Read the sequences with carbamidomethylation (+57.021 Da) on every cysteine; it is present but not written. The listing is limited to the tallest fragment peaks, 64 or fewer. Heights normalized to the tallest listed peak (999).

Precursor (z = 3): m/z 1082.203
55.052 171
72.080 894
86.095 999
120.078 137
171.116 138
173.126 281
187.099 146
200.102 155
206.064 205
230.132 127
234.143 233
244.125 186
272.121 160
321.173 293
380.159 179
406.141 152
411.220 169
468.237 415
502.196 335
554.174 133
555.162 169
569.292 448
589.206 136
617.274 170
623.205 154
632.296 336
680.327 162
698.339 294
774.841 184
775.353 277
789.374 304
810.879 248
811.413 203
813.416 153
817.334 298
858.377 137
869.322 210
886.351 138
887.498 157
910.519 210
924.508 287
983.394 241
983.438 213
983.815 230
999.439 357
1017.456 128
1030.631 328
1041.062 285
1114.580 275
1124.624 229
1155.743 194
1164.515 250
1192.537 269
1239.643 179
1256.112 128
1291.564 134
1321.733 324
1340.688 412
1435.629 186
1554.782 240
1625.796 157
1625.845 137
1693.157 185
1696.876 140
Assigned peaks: 72.080 is Imm-V | 86.095 is Imm-L/I | 120.078 is Imm-F | 234.143 is y2 | 272.121 is internal VGD | 321.173 is y3 | 468.237 is y4 | 502.196 is b5 | 569.292 is y5 | 680.327 is y6-H2O | 698.339 is y6 | 811.413 is y7 | 813.416 is y15^2+ | 817.334 is b8 | 886.351 is b9-H2O | 924.508 is y8 | 999.439 is b10-H2O | 1017.456 is b10 | 1114.580 is y21^2+ | 1124.624 is y10 | 1164.515 is b11 | 1239.643 is y11 | 1340.688 is y12 | 1435.629 is b14 | 1554.782 is y14 | 1625.845 is y15 | 1696.876 is y16
Plausible peptides:
1. SDNNASDLSIFVGDLAADVTDSLLLETFSSK	99%
Molecular formula: C140H222N34O54 | Calculated monoisotopic mass: 3243.5671 Da | Bond coverage: 18 of 30 | Protein: Polyadenylate-binding protein RBP47C (L484_026088, W9R830) | Residues: 177-207 | Neutral mass: 3243.587 Da | Stretches of unproven order: S1-A5, S6-L8, S9-I10, V12-D14, D18-V19, S22-L23, S30-K31

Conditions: The sample comes from Morus alba. Recorded for this sample: material: suspension culture cells; extract: total protein, phenol extraction, tryptic digest. The digestion used trypsin. Acquisition details: instrument 6550 iFunnel Q-TOF LC/MS, fragmentation CID.